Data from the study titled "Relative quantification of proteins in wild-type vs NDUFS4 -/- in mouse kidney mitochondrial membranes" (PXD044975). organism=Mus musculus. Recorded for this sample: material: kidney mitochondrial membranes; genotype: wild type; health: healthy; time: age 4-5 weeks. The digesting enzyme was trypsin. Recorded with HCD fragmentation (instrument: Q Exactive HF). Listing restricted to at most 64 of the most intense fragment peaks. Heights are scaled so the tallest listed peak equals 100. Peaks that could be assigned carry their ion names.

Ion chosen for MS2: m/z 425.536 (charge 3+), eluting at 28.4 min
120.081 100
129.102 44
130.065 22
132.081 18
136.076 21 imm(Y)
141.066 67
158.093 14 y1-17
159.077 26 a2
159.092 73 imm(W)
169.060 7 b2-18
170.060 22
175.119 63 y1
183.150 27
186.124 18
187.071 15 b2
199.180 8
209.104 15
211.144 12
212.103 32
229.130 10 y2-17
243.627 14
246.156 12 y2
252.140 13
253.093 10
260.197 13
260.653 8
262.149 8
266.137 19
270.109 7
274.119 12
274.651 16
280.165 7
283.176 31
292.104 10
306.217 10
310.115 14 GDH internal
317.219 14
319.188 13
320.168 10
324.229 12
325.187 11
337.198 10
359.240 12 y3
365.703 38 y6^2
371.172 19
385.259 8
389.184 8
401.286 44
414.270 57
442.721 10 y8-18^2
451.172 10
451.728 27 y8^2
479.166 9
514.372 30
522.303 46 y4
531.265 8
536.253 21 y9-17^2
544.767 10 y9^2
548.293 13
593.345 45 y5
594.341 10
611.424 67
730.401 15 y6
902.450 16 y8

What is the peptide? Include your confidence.
ADWGDHAYIAR [high]